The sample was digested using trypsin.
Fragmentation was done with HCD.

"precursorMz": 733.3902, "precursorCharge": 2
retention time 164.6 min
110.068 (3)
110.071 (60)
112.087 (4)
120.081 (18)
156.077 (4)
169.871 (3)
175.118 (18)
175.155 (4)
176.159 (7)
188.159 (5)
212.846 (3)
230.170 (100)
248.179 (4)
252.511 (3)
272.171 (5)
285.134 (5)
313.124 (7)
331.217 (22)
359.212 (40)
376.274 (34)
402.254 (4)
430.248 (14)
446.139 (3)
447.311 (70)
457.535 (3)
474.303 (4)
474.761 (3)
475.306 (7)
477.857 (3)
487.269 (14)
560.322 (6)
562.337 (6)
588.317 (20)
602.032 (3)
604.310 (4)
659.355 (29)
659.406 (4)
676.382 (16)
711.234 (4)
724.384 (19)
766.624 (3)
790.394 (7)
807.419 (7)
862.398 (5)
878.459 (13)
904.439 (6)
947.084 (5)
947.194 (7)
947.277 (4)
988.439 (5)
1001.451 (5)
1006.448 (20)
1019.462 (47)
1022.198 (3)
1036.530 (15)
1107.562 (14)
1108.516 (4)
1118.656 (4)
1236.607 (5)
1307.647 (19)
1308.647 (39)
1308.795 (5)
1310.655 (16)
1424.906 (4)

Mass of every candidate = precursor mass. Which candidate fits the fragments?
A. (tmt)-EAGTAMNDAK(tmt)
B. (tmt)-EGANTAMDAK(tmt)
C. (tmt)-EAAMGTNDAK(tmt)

A, namely (tmt)-EAGTAMNDAK(tmt). A count of matched b and y ions gives 16 for A, 8 for B and 11 for C.

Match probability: 0.99
Peak assignments: 230.170 cleaved tag; 331.217 a1; 359.212 b1; 376.274 y1; 402.254 a2; 430.248 b2; 447.311 y2; 487.269 b3; 560.322 a4; 562.337 y3; 588.317 b4; 659.355 b5; 676.382 y4; 724.384 parent-H2O^2; 790.394 b6; 807.419 y5; 878.459 y6; 904.439 b7; 1001.451 b8-H2O; 1019.462 b8; 1036.530 y8; 1107.562 y9